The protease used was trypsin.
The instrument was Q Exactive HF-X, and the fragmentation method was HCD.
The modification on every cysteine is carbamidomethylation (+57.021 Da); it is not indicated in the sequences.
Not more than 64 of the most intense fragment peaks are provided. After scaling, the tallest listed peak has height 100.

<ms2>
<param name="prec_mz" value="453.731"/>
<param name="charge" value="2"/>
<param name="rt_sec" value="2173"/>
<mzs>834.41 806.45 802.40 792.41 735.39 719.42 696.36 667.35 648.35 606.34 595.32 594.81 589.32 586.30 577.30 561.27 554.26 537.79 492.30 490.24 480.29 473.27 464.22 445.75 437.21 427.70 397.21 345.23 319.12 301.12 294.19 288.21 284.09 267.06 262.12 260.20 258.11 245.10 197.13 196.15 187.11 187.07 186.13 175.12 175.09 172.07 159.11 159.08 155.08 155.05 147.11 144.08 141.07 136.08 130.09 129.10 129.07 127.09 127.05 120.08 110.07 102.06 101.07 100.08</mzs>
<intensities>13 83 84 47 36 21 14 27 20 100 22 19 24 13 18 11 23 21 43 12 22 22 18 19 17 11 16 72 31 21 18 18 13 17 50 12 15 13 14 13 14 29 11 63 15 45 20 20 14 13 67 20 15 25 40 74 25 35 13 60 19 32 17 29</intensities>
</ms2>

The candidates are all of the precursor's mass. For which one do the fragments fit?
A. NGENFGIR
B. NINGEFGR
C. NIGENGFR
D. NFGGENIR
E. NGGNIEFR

A: NGENFGIR.

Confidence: near certain
Labelled peaks:
102.06 Imm-E
120.08 Imm-F
144.08 a2
155.05 b2-17
172.07 b2
175.12 y1
284.09 b3-17
288.21 y2
301.12 b3
345.23 y3
492.30 y4
589.32 y5-17
606.34 y5
735.39 y6
792.41 y7